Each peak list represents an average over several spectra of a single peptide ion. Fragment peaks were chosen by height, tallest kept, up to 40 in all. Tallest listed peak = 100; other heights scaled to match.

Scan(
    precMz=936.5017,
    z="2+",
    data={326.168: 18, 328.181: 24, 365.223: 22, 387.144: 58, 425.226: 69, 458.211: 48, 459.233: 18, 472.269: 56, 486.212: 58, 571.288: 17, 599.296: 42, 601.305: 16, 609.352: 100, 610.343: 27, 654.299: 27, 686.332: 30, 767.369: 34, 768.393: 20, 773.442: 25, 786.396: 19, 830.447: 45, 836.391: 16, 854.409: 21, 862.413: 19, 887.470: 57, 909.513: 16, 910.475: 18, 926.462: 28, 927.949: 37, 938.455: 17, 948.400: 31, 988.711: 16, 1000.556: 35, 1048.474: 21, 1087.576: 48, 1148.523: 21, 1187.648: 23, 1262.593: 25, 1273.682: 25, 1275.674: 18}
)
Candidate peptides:
* DGVDVLSVSLGGISTPLDK | 0.99
Theoretical neutral mass: 1870.9888 Da
Intensity explained: 49%
Backbone bonds with an ion: 10 of 18
Order not fixed by the main ion series: D1-D4, I13-T15, P16-K19
Ions assigned:
| m/z | ion |
|---|---|
| 472.269 | y4+ |
| 773.442 | y7+ +IST |
| 830.447 | y8+ +G |
| 887.470 | y9+ +G |
| 1000.556 | y10+ +L |
| 1087.576 | y11+ +S |
| 1273.682 | y13+ +SV |
| 387.144 | b4+ |
| 486.212 | b5+ +V |
| 599.296 | b6+ +L |
| 686.332 | b7+ +S |
| 767.369 | b8-H2O+ |
| 854.409 | b9-H2O+ |
| 458.211 | a5+ |
| 326.168 | int(PLD) |
| 328.181 | int(DVL) |

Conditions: Sampled organism(s): Zea mays. The experiment used CID for fragmentation.